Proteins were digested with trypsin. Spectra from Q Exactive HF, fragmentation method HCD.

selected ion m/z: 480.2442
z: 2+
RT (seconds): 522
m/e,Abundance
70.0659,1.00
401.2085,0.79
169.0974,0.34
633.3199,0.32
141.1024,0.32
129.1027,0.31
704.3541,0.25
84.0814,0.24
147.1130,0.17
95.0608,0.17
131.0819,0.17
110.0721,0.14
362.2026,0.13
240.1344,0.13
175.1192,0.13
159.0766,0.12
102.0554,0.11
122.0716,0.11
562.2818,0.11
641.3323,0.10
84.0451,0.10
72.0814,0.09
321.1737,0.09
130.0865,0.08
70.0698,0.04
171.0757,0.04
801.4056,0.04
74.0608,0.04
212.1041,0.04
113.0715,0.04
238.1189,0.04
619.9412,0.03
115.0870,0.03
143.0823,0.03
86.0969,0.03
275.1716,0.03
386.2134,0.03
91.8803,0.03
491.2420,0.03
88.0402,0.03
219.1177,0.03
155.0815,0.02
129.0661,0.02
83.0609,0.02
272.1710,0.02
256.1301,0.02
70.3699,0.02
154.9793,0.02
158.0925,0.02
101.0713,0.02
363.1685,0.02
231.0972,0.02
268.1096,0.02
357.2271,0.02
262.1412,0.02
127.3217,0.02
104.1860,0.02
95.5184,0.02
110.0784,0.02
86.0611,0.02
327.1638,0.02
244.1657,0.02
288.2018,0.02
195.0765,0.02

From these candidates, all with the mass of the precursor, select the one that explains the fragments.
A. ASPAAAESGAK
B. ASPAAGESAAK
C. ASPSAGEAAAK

Answer: A
Tally of matched b and y ions: 12 for A, 9 for B and 6 for C.

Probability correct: 99%
Identified fragments: [(70.0659, "Imm-P"), (401.2085, "y9^2"), (169.0974, "int. PA"), (633.3199, "y7"), (141.1024, "int. PA-28"), (129.1027, "y1-18"), (704.3541, "y8"), (84.0814, "Imm-K-17"), (147.1130, "y1"), (131.0819, "a2"), (362.2026, "y4"), (240.1344, "int. PAA"), (159.0766, "b2"), (102.0554, "Imm-E"), (562.2818, "y6"), (84.0451, "Imm-E-18"), (130.0865, "y1-17"), (801.4056, "y9"), (238.1189, "b3-18"), (115.0870, "int. AA-28"), (143.0823, "int. AA"), (275.1716, "y3"), (491.2420, "y5"), (129.0661, "int. GA"), (256.1301, "b3"), (101.0713, "int. GA-28"), (327.1638, "b4")]